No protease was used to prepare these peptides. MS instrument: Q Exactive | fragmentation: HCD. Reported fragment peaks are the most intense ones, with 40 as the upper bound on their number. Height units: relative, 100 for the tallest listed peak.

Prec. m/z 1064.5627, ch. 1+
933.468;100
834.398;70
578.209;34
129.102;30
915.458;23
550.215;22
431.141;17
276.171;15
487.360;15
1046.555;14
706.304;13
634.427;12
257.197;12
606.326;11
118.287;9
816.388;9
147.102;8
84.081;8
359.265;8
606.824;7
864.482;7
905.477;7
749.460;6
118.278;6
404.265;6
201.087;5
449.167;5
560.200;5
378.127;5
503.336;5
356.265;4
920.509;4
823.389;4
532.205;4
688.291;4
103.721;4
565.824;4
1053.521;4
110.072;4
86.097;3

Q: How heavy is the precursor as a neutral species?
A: Subtract 1.00728 from the m/z and multiply the result by 1: 1063.555 Da.

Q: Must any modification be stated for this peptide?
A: None.

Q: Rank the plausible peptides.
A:
1) AEDDFKKVL (prob. 99%)

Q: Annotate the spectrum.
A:
* 359.265 = y3
* 487.360 = y4
* 634.427 = y5
* 749.460 = y6
* 864.482 = y7
* 201.087 = b2
* 431.141 = b4
* 578.209 = b5
* 706.304 = b6
* 834.398 = b7
* 933.468 = b8
* 560.200 = b5-H2O
* 688.291 = b6-H2O
* 816.388 = b7-H2O
* 915.458 = b8-H2O
* 550.215 = a5
* 905.477 = a8
* 1046.555 = precursor-H2O
* 257.197 = internal KK
* 276.171 = internal FK
* 356.265 = internal KKV
* 378.127 = internal DDF
* 404.265 = internal FKK
* 503.336 = internal FKKV
* 84.081 = Imm-K-NH3
* 86.097 = Imm-L/I

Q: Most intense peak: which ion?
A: m/z 933.468 is identified as b8, representing the first 8 residues (AEDDFKKV), charge 1+.

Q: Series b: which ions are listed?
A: b2, b4, b5, b6, b7 and b8.

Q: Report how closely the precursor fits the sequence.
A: Calculation gives m/z 1064.5623, hence an error of +0.4 ppm.